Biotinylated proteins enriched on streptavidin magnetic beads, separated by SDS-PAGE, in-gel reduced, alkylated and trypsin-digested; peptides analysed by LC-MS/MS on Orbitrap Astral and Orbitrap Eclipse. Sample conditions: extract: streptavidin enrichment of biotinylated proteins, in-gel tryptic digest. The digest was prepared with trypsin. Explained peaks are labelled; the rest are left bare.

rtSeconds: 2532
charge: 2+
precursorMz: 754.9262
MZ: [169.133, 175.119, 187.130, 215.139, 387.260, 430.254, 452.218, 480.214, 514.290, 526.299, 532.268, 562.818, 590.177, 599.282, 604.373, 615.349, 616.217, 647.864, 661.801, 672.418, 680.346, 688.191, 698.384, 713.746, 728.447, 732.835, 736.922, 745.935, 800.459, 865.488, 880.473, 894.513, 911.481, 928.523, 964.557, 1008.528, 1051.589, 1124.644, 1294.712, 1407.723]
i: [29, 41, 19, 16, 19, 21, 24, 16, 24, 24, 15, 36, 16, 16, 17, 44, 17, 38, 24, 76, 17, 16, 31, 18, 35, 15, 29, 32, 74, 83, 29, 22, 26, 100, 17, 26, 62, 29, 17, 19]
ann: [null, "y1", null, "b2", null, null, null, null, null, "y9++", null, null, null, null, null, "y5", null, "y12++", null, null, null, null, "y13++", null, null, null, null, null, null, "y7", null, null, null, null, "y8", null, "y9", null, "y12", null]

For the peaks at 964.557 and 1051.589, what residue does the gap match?
A difference of 87.032 is observed; it matches serine (S), residue mass 87.032.

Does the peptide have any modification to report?
No, nothing to report.

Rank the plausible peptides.
LTSGVSVHLTPLER 0.99

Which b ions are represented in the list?
b2.

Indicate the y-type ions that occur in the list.
y1, y5, y7, y8, y9, y12 and y13.

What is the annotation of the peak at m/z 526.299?
You are looking at y9++ at m/z 526.299, which corresponds to the last 9 residues (SVHLTPLER), charge 2+.

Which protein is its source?
AP2 domain transcription factor AP2XII-1 (AP2XII1, S8EQW3), residues 1749 to 1762.